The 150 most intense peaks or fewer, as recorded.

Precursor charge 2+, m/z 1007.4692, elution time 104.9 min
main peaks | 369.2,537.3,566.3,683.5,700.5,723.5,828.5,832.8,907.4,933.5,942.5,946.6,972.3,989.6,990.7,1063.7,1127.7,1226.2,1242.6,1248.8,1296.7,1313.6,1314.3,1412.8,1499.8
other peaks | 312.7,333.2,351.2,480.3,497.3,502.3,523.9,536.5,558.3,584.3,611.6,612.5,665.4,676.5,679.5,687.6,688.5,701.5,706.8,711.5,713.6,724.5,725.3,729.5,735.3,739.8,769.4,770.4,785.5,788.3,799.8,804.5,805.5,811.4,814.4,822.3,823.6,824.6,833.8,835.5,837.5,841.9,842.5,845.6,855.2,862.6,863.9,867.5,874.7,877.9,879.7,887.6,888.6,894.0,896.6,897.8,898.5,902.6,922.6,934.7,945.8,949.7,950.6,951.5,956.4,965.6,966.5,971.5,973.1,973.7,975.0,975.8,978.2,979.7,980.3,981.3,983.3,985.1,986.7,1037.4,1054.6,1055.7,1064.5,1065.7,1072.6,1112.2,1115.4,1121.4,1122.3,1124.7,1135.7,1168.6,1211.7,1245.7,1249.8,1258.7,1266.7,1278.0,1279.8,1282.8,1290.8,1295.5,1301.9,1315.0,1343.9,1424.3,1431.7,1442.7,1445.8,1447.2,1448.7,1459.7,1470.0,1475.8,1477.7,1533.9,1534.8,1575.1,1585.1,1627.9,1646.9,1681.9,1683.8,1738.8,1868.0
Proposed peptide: EASVQSVADNANQYGFWK
Chance of being right: 99%
Modified residues: none
Intensity explained: 36%
Bonds covered: 13 of 17
Species: Staphylococcus aureus
Peak labels:
mz,ion
333.2,y2
480.3,y3
537.3,y4
700.5,y5
828.5,y6
942.5,y7
1127.7,y9
1242.6,y10
1313.6,y11
1412.8,y12
1499.8,y13
1627.9,y14
907.4,y16^2+
701.5,b7
887.6,b9
1072.6,b11
1477.7,b14
1681.9,b16
811.4,y6-NH3
369.2,b4-H2O
497.3,b5-H2O
584.3,b6-H2O
1054.6,b11-H2O
1168.6,b12-H2O
1459.7,b14-H2O
683.5,b7-H2O or y5-NH3
1296.7,b13-H2O or y11-NH3
1055.7,b11-H2O M+1

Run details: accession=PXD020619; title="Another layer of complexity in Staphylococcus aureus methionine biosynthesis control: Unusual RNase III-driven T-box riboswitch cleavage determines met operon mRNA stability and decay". In terms of species, the sample is from Staphylococcus aureus subsp. aureus str. Newman. Enzyme: trypsin. Precursor fragmentation: CID. Fragments were measured at unit resolution, so match them within 0.5 m/z.